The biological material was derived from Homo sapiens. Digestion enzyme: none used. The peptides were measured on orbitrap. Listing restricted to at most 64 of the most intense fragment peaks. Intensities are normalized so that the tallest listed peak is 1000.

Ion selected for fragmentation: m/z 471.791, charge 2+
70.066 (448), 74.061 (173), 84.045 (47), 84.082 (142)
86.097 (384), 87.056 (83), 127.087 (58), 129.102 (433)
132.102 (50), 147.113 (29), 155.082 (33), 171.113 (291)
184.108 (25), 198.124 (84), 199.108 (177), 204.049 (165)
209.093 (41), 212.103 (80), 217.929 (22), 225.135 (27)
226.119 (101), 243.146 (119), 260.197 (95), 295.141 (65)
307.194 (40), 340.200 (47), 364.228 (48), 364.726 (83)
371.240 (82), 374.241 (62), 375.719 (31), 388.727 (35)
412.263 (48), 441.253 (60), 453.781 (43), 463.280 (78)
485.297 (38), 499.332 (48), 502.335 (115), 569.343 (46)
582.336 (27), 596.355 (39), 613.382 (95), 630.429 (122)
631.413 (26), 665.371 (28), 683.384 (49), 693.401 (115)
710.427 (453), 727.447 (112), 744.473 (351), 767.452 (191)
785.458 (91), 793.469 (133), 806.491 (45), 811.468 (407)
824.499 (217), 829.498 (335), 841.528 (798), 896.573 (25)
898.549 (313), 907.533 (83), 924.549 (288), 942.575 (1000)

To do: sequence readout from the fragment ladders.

The precursor ion at m/z 471.791 carries charge 2+, so its neutral mass is 941.567 Da.

Start at 19.018 (water plus a proton) and follow the y series from the C-terminus:
y1 132.102: +113.084 = L/I
y2 260.197: +128.095 = K
y3 374.241: +114.044 = N
y4 502.335: +128.094 = K
y5 630.429: +128.094 = K
y6 744.473: +114.044 = N
y7 841.528: +97.055 = P
MH+ - last y ion: 101.05 = T

b-ion series, N-terminus onward, starting at 1.007 (a proton):
b2 199.108: +198.101 = a gap that fits P + T (order open)
b? 569.343: +370.235 = residues not identified by this step
b? 683.384: +114.041 = N
Subtract the last b ion from the whole peptide (MH+, less water): 241.18 = a gap that fits K + L/I (order open)

Calculated mass 941.566 Da; matched peptide TPNKKNKI. The masses do not tell L from I, so that choice is not read from the ladders.

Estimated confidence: 99%
Fragment ions:
132.102: y1
260.197: y2
374.241: y3
502.335: y4
630.429: y5
744.473: y6
841.528: y7
199.108: b2
569.343: b5
683.384: b6
727.447: y6-NH3
364.228: y6-NH3++
824.499: y7-NH3
295.141: b3-H2O
665.371: b6-H2O
793.469: b7-H2O
74.061: a1
171.113: a2
463.280: prec-NH3++
942.575: prec
184.108: internal-PN-CO
212.103: internal-PN
243.146: internal-NK
340.200: internal-PNK
371.240: internal-NKK
499.332: internal-KKNK
582.336: internal-PNKKN
710.427: internal-PNKKNK
70.066: imm P
84.082: imm K-NH3
86.097: imm L/I
87.056: imm N